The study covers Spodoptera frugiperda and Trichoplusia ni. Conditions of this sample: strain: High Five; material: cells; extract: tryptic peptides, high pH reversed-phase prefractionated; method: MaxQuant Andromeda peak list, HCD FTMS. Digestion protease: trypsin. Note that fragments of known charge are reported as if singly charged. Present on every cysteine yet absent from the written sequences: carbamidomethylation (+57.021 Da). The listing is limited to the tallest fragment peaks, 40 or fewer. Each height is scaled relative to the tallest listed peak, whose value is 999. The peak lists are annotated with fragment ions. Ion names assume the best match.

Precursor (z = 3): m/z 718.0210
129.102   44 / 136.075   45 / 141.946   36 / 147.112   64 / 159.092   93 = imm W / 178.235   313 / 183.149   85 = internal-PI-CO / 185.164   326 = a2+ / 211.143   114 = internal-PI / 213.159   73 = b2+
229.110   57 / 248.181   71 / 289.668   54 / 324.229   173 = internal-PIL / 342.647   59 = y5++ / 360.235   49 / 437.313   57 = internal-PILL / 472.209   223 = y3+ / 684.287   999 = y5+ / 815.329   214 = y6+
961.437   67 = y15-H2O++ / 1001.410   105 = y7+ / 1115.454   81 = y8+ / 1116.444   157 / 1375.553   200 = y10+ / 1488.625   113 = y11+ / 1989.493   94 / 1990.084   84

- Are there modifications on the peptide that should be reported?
  No, none.

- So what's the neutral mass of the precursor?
  In daltons, 2151.041, from (m/z − 1.00728) × 3.

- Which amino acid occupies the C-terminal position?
  Arginine (R)

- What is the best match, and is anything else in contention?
  VIQPILLEMNWMPDCHR
Est. probability: 0.99
Also possible: n/a

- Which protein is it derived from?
  Tubulin--tyrosine ligase-like protein 12 (LOC113504841, A0A7E5WS43, Trichoplusia ni), residues 569 to 585.

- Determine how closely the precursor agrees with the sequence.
  The theoretical value, m/z 718.0215, yields a relative error of -0.7 ppm.

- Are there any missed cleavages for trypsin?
  None present.